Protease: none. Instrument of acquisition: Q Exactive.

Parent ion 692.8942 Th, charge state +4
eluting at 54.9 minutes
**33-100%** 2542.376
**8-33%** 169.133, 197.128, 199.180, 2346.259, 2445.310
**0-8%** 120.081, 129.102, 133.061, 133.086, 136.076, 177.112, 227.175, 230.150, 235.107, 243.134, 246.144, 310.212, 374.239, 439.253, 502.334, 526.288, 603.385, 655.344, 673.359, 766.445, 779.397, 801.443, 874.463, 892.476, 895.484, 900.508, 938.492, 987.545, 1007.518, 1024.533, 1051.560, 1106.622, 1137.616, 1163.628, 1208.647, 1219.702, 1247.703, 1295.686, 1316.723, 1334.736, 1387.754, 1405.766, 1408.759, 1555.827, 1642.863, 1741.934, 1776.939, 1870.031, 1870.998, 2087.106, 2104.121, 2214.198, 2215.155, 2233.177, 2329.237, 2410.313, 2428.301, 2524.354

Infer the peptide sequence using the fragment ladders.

At charge 4+, a precursor m/z of 692.8942 gives a neutral mass of 2767.548 Da.

y series, C-terminal end first, starting from the mass of water plus a proton (19.018):
y1 133.061: +114.043 = N
y2 246.144: +113.083 = L/I
y3 374.239: +128.095 = K
y4 502.334: +128.095 = K
y5 603.385: +101.051 = T
y6 766.445: +163.060 = Y
y7 895.484: +129.039 = E
y8 1024.533: +129.049 = E
y9 1137.616: +113.083 = L/I
y10 1208.647: +71.031 = A
y11 1295.686: +87.039 = S
y12 1408.759: +113.073 = L/I
y13 1555.827: +147.068 = F
y14 1642.863: +87.036 = S
y15 1741.934: +99.071 = V
y16 1870.031: +128.097 = K
y18 2104.121: +234.090 = perhaps A + Y, or F + S (order unknown)
y19 2233.177: +129.056 = E
y20 2346.259: +113.082 = L/I
y21 2445.310: +99.051 = V
y22 2542.376: +97.066 = P
Gap between the last y ion and the whole peptide (MH+): 226.18 = a gap consistent with L/I + L/I

Putting the steps together: [226.18 Da]PVLE[234.090 Da]KVSFLSALEEYTKKLN. This is not a full sequence. Mass does not tell L from I, so L stands for either.

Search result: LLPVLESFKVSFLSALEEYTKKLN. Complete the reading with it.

Gap 226.18 -> LL (226.168)
Gap 234.090 -> SF (234.100)
The whole peptide comes to 2767.541 Da, against 2767.548 measured.

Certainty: firm, 99%
Ions assigned: 133.061 = y1; 246.144 = y2; 374.239 = y3; 502.334 = y4; 603.385 = y5; 766.445 = y6; 895.484 = y7; 1024.533 = y8; 1137.616 = y9; 1208.647 = y10; 1295.686 = y11; 1408.759 = y12; 1555.827 = y13; 1642.863 = y14; 1741.934 = y15; 1870.031 = y16; 2104.121 = y18; 2233.177 = y19; 2346.259 = y20; 2445.310 = y21; 2542.376 = y22; 227.175 = b2; 2087.106 = y18-NH3; 2215.155 = y19-H2O; 2329.237 = y20-NH3; 2428.301 = y21-NH3; 2524.354 = y22-H2O; 199.180 = a2; 169.133 = internal PV-CO; 197.128 = internal PV; 230.150 = internal TK; 235.107 = internal SF; 243.134 = internal LE; 310.212 = internal LPV; 439.253 = internal PVLE; 526.288 = internal PVLES; 673.359 = internal PVLESF; 120.081 = immonium F; 136.076 = immonium Y